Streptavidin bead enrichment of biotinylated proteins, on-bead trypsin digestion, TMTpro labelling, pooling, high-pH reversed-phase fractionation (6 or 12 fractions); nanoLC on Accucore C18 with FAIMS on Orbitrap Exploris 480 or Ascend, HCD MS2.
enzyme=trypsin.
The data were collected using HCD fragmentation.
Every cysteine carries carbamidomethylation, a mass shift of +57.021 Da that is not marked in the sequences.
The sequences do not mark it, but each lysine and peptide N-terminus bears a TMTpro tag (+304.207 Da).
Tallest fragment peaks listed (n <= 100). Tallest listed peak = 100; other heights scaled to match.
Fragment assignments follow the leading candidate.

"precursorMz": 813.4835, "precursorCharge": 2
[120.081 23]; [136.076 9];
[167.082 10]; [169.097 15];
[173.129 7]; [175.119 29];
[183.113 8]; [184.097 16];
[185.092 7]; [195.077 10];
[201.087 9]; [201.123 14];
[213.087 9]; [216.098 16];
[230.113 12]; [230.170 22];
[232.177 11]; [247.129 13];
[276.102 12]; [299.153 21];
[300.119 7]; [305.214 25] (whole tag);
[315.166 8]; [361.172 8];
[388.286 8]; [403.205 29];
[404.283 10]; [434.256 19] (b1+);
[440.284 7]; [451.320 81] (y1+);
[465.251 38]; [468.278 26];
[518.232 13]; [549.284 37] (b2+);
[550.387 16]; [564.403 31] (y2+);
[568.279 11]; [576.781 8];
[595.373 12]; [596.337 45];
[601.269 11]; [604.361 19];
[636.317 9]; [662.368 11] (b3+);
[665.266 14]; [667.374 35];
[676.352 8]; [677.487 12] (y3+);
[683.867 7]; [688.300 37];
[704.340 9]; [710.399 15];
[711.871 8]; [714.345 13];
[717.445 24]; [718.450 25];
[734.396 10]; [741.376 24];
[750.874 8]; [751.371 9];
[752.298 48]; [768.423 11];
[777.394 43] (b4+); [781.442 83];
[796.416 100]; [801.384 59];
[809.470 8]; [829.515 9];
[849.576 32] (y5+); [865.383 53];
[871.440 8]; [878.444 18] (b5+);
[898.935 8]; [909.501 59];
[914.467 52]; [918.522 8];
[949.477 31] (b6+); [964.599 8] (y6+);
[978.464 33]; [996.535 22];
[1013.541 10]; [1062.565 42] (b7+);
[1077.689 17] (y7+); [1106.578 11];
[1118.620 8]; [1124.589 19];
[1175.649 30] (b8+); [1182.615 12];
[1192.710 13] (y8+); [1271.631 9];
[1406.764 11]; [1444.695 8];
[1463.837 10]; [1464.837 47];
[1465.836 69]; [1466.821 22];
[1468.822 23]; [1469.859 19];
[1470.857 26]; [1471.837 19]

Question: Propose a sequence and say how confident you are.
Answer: EDIDTALLK (confidence 99%)

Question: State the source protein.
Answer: Transforming growth factor-beta receptor-associated protein 1 (Tgfbrap1, Q3UR70), residues 446 to 454.

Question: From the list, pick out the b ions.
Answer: b1, b2, b3, b4, b5, b6, b7 and b8.